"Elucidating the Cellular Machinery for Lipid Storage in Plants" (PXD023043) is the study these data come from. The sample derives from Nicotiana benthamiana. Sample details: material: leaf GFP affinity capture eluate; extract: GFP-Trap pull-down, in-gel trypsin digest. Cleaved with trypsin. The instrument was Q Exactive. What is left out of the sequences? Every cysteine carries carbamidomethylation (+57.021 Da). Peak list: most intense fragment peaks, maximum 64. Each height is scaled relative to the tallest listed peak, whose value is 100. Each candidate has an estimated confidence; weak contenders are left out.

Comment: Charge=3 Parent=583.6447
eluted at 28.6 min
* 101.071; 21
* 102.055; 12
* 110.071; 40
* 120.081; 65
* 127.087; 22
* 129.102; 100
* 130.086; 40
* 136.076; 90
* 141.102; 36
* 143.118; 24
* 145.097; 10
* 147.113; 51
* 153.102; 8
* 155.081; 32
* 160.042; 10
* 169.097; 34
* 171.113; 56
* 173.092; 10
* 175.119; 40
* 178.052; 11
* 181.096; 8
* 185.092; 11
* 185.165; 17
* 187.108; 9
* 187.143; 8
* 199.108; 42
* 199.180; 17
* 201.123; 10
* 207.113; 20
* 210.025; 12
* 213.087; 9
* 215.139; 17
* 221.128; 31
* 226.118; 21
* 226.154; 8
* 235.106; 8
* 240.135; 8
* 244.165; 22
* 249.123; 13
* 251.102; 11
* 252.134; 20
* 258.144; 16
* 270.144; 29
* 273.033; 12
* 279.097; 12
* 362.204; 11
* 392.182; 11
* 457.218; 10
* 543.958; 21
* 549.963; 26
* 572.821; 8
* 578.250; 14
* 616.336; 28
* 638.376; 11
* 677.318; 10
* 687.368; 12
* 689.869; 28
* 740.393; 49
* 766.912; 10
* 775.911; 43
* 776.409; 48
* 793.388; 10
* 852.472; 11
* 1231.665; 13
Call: TPATFSTSLRPEVSQK
Match confidence: 99%
Mods: none | Chemical formula: C76H125N21O26 | Calculated mass: 1747.9105 Da | Error: +1.0 ppm | Precursor neutral mass: 1747.912 Da
Annotation:
* 101.071; 21 <immonium Q>
* 102.055; 12 <immonium E>
* 110.071; 40 <none>
* 120.081; 65 <immonium F>
* 127.087; 22 <none>
* 129.102; 100 <y1-H2O>
* 130.086; 40 <y1-NH3>
* 136.076; 90 <none>
* 141.102; 36 <none>
* 143.118; 24 <none>
* 145.097; 10 <none>
* 147.113; 51 <y1>
* 153.102; 8 <none>
* 155.081; 32 <none>
* 160.042; 10 <none>
* 169.097; 34 <none>
* 171.113; 56 <a2>
* 173.092; 10 <y3-NH3++>
* 175.119; 40 <none>
* 178.052; 11 <none>
* 181.096; 8 <b2-H2O>
* 185.092; 11 <none>
* 185.165; 17 <none>
* 187.108; 9 <none>
* 187.143; 8 <none>
* 199.108; 42 <b2>
* 199.180; 17 <none>
* 201.123; 10 <none>
* 207.113; 20 <none>
* 210.025; 12 <none>
* 213.087; 9 <none>
* 215.139; 17 <none>
* 221.128; 31 <none>
* 226.118; 21 <none>
* 226.154; 8 <none>
* 235.106; 8 <none>
* 240.135; 8 <none>
* 244.165; 22 <none>
* 249.123; 13 <none>
* 251.102; 11 <none>
* 252.134; 20 <b3-H2O>
* 258.144; 16 <y2-NH3>
* 270.144; 29 <b3>
* 273.033; 12 <none>
* 279.097; 12 <none>
* 362.204; 11 <y3>
* 392.182; 11 <none>
* 457.218; 10 <none>
* 543.958; 21 <none>
* 549.963; 26 <y15+++>
* 572.821; 8 <y10++>
* 578.250; 14 <none>
* 616.336; 28 <y11++>
* 638.376; 11 <none>
* 677.318; 10 <none>
* 687.368; 12 <y6>
* 689.869; 28 <y12++>
* 740.393; 49 <y13++>
* 766.912; 10 <y14-H2O++>
* 775.911; 43 <y14++>
* 776.409; 48 <y14++ M+1>
* 793.388; 10 <none>
* 852.472; 11 <none>
* 1231.665; 13 <y11>